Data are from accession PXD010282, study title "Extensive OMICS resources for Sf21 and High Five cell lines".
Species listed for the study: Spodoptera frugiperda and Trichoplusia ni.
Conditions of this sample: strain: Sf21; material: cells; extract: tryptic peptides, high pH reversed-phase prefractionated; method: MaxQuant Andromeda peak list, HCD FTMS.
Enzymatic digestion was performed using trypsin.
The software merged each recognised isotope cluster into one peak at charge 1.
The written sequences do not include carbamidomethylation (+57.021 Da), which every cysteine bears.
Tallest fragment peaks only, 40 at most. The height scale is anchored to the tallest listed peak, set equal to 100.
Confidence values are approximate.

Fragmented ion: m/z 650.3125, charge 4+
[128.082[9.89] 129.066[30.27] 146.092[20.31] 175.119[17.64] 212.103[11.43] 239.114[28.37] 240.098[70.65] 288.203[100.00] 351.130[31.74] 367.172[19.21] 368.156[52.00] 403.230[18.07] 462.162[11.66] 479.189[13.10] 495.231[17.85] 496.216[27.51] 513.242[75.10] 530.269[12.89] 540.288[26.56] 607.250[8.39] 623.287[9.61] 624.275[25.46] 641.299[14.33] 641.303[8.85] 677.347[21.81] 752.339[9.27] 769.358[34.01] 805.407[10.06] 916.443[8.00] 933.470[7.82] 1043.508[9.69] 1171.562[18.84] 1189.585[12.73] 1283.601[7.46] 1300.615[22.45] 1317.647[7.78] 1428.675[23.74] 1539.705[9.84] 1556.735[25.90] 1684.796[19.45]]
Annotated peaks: {"y(1)": 175.119, "b(2)-H2O": 239.114, "b(2)-NH3": 240.098, "y(2)": 288.203, "b(3)-H2O": 367.172, "b(3)-NH3": 368.156, "y(3)": 403.230, "b(4)-H2O": 495.231, "b(4)-NH3": 496.216, "b(4)": 513.242, "y(4)": 540.288, "b(5)-H2O": 623.287, "b(5)-NH3": 624.275, "b(5)": 641.299, "y(5)": 677.347, "b(6)-NH3": 752.339, "b(6)": 769.358, "y(6)": 805.407, "y(7)-NH3": 916.443, "y(7)": 933.470, "y(16)++": 1043.508, "y(18)++": 1171.562, "y(9)": 1189.585, "y(10)-NH3": 1300.615, "y(10)": 1317.647, "y(11)-NH3": 1428.675, "y(12)-NH3": 1556.735, "y(13)-NH3": 1684.796}
Best hit: QQQQQQQQQQQQQQQHHDLR 99%
Modified residues: none
Chemical formula: C103H164N42O38
Calculated mass: 2597.2192 Da
Mass error: +0.7 ppm
Share of listed intensity explained: 81%
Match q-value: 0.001
Observed mass: 2597.221 Da